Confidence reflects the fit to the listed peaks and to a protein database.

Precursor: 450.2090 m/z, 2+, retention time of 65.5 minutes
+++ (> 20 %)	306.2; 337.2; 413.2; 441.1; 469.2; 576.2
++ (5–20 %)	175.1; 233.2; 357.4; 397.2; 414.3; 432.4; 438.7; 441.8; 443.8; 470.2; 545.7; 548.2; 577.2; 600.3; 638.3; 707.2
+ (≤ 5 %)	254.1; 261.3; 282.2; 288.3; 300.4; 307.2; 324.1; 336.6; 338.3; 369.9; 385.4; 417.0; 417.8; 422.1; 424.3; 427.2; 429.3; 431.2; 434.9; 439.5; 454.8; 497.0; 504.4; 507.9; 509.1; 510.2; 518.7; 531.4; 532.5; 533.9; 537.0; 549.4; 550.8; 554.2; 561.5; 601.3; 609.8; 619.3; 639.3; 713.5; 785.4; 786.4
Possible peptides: {"EGLMYMR": "high, 99%"}
Chemical formula: C38H62N10O11S2
Calculated monoisotopic mass: 898.4041 Da
Bonds covered: 4 of 6
Observed mass: 898.403 Da
Order not fixed by the main ion series: E1-L3
Peak identities:
- y1, 175.1
- y2, 306.2
- y3, 469.2
- y4, 600.3
- b4, 431.2
- b3-H2O, 282.2
- b4-H2O, 413.2
- b5-H2O, 576.2
- b6-H2O, 707.2
- parent-H2O 2+, 441.1
- b4-H2O iso1, 414.3
- y3 iso1, 470.2
- b5-H2O iso1, 577.2
- y4 iso1, 601.3

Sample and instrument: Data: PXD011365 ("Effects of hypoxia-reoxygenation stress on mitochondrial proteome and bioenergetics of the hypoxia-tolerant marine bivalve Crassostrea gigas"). Taxonomy: Magallana gigas. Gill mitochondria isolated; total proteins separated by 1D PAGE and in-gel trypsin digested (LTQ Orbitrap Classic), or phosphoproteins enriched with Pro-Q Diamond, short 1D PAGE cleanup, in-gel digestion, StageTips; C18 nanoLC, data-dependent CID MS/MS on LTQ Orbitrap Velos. Sample details: material: gill mitochondria; extract: phosphoprotein-enriched mitochondrial proteins. Digestion was done with trypsin. Fragmentation by CID. Expect fragment mass errors of up to 0.5 m/z.